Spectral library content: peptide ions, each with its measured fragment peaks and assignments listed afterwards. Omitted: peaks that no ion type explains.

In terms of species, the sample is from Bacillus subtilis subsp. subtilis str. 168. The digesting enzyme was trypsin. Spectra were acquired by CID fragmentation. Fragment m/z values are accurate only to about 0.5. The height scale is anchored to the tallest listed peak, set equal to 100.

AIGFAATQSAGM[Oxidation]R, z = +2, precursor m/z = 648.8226
837.39 / 100 [y8];
639.82 / 99 [precursor-H2O²⁺];
766.40 / 98 [y7];
908.44 / 92 [y9];
556.90 / 67 [y11²⁺];
537.23 / 55 [y5];
1112.59 / 47 [y11];
760.32 / 45 [b8];
450.20 / 42 [y4];
379.12 / 35 [y3];
531.26 / 26 [b6];
665.29 / 25 [y6];
460.24 / 25 [b5];
1122.61 / 23 [b12];
361.19 / 23 [a4 or y3-H2O];
909.41 / 22 [y9 isotope];
389.27 / 22 [b4];
614.35 / 21 [b7-H2O];
890.42 / 20 [y9-H2O or a10];
604.36 / 20 [a7 or y12-H2O²⁺];
838.39 / 20 [y8 isotope];
847.36 / 18 [b9];
383.74 / 18 [y7²⁺];
767.30 / 17 [y7 isotope];
748.33 / 16 [y7-H2O];
918.41 / 14 [b10];
503.32 / 12 [a6];
1113.58 / 12 [y11 isotope];
451.26 / 12 [y4 isotope];
185.05 / 12 [b2]
Match confidence: secure

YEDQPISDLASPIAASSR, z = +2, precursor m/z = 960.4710
788.46 / 100 [y8];
701.42 / 81 [y7];
1384.88 / 77 [y14];
1385.80 / 65 [y14 isotope];
1219.62 / 40 [b11];
1174.69 / 39 [y12];
702.44 / 37 [y7 isotope];
859.54 / 34 [y9];
789.50 / 34 [y8 isotope];
1175.81 / 31 [y12 isotope];
1132.69 / 25 [b10];
860.64 / 24 [y9 isotope];
536.36 / 23 [b4];
1220.66 / 21 [b11 isotope];
1366.86 / 19 [y14-H2O];
1087.69 / 14 [y11];
746.51 / 13 [b6];
972.65 / 11 [y10];
1088.74 / 11 [y11 isotope];
1287.83 / 10 [y13];
1412.70 / 9 [b13-NH3];
1627.94 / 9 [y16];
1658.89 / 9 [b16];
491.24 / 9 [y5];
1157.65 / 8 [y12-NH3];
1429.78 / 7 [b13];
930.47 / 7 [b8-H2O];
841.60 / 6 [y9-H2O];
605.44 / 6 [a5]
Match confidence: secure

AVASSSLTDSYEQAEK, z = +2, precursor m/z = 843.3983
1070.50 / 100 [y9];
1071.55 / 50 [y9 isotope];
758.38 / 47 [y14²⁺];
969.44 / 33 [y8];
767.37 / 24 [y6];
604.30 / 23 [y5];
717.37 / 18 [b8];
854.40 / 16 [y7];
1357.61 / 15 [y12];
1539.76 / 13 [b15];
1444.78 / 12 [y13];
616.41 / 12 [b7];
1540.96 / 12 [b15 isotope];
1183.59 / 11 [y10];
1270.64 / 11 [y11];
814.39 / 10 [b9-H2O];
1165.60 / 10 [y10-H2O];
475.31 / 10 [y4];
1193.58 / 10 [b12-H2O];
951.39 / 8 [y8-H2O];
834.51 / 7 [precursor-H2O²⁺];
503.20 / 7 [b6];
312.18 / 6 [b4-NH3]
Match confidence: secure